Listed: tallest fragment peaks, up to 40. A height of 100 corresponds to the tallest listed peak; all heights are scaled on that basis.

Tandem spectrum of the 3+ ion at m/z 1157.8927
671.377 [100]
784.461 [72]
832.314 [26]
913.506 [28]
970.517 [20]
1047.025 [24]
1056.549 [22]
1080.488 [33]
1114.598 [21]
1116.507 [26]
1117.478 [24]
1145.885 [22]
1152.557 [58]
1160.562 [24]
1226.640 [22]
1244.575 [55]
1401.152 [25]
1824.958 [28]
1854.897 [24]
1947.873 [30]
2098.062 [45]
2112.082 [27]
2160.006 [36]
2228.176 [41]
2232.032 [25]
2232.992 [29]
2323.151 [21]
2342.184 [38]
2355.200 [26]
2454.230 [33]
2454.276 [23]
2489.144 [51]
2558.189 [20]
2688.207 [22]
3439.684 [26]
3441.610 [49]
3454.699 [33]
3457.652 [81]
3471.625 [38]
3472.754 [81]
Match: unassigned
Neutral mass: 3470.656 Da

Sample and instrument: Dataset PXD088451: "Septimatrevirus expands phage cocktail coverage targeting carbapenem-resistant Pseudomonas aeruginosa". The digestion used trypsin. Acquired on timsTOF HT.